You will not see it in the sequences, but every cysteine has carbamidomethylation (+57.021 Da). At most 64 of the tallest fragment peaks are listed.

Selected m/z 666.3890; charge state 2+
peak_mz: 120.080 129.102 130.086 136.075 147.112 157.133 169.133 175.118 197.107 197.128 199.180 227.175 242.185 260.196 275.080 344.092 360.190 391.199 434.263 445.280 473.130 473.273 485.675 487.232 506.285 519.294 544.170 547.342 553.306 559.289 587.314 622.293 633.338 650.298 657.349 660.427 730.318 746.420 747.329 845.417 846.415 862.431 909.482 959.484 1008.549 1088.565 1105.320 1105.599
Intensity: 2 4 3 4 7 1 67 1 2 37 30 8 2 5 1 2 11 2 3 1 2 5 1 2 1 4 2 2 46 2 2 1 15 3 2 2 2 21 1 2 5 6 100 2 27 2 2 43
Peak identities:
  909.48 y7
  169.13 int(PV-CO)
  553.31 y9^2
  1105.60 y9
  197.13 int(PV)
  199.18 a2
  1008.55 y8
  746.42 y6
  633.34 y5
  360.19 int(PVY)
  227.18 b2
  147.11 y1
  473.27 int(LPVY)
  260.20 y2
  129.10 y1-H2O
  136.08 immonium Y
  519.29 y4
  130.09 y1-NH3
  391.20 int(YLN)
  587.31 int(PVYLN)
  487.23 int(LNCV)
  242.19 y2-H2O
  275.08 int(NC)
Peptide: LLPVYLNCVLK
How sure: 0.99
Mods: only the fixed ones
Chemical formula: C63H106N14O15S
Theoretical neutral mass: 1330.7683 Da
Precursor mass error: -3.6 ppm
Matched intensity: 89%
Bonds covered: 8 of 10
Source protein: Protein transport protein Sec24C (SEC24C, P53992)

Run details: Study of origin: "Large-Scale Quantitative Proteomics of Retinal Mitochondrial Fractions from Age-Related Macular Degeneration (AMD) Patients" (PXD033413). The sample analysed here came from Homo sapiens. Sample details: material: retinal pigment epithelium, organelle-enriched fraction; clinical group: early AMD (Minnesota Grading System stage 2). The peptides result from digestion with trypsin. For these measurements the instrument was Orbitrap Fusion Lumos.